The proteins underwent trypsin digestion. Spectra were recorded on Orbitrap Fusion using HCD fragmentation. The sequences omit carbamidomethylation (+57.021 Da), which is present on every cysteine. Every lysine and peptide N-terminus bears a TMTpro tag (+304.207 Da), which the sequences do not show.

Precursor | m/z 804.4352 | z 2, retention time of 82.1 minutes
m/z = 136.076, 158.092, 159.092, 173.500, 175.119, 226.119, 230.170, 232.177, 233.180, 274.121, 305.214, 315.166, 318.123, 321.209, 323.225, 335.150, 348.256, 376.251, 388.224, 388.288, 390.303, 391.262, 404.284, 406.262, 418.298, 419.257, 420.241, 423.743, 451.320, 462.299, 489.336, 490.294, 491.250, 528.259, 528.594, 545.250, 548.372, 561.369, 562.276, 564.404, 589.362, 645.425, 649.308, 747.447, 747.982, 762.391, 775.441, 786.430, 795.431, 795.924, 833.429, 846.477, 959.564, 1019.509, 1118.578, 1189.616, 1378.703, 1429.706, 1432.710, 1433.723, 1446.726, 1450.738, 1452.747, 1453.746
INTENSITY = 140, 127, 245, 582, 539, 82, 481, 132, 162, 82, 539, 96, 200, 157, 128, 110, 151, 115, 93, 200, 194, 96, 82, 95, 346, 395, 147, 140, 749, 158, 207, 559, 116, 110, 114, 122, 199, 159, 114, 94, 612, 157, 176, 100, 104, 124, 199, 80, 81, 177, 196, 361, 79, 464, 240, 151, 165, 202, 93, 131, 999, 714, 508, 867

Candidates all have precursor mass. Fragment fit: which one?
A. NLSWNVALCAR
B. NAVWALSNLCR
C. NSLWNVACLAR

B

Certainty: 0.99
Peak assignments:
y1: 175.119
y2: 335.150
y4: 562.276
y5: 649.308
y6: 762.391
y7: 833.429
y8: 1019.509
y9: 1118.578
y10: 1189.616
b1: 419.257
b2: 490.294
b3: 589.362
b4: 775.441
b5: 846.477
b6: 959.564
y1-NH3: 158.092
y2-NH3: 318.123
y4-NH3: 545.250
a1: 391.262
a2: 462.299
a3: 561.369
a4: 747.447
precursor-H2O 2+: 795.431
precursor-NH3 2+: 795.924
internal-LSN: 315.166
immonium W: 159.092
cleaved tag: 305.214